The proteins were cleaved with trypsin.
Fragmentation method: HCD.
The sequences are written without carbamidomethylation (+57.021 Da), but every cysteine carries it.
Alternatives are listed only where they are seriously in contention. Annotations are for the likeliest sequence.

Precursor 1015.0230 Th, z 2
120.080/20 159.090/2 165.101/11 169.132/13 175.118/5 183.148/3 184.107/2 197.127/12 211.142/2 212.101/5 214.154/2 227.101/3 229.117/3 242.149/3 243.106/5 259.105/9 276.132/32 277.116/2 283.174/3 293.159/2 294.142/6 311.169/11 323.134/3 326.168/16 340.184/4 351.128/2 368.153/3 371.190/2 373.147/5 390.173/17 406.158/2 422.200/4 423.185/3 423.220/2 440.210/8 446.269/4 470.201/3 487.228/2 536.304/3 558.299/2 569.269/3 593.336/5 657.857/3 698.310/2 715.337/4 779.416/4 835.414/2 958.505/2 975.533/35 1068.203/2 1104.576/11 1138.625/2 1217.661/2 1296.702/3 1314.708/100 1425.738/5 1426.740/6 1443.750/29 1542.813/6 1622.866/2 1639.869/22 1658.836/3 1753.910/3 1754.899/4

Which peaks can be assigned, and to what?
120.080 (imm(F)), 159.090 (imm(W)), 169.132 (int(PV-CO)), 175.118 (y1), 183.148 (int(PI-CO)), 184.107 (int(NP-CO)), 197.127 (int(PV)), 211.142 (int(PI)), 212.101 (int(NP)), 227.101 (int(EP)), 229.117 (int(VE)), 243.106 (int(QN)), 259.105 (b2-NH3), 276.132 (b2), 311.169 (int(NPV)), 326.168 (int(PVE)), 340.184 (int(EPI)), 373.147 (b3-NH3), 390.173 (b3), 423.220 (int(PVEP)), 440.210 (int(NPVE)), 446.269 (y4), 470.201 (b4-NH3), 487.228 (b4), 536.304 (int(PVEPI)), 569.269 (b5-NH3), 593.336 (y5), 657.857 (y11++), 698.310 (b6-NH3), 715.337 (b6), 779.416 (y6), 958.505 (y8-NH3), 975.533 (y8), 1104.576 (y9), 1217.661 (y10), 1296.702 (y11-H2O), 1314.708 (y11), 1425.738 (y12-H2O), 1426.740 (y12-H2O iso1), 1443.750 (y12), 1542.813 (y13), 1639.869 (y14), 1753.910 (y15), 1754.899 (y15 iso1)

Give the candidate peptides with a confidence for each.
#1 FQNPVEPIEPVWFSLAR - 90%

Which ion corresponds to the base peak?
Ion y11 is the peak at m/z 1314.708: the last 11 residues (PIEPVWFSLAR), charge 1+.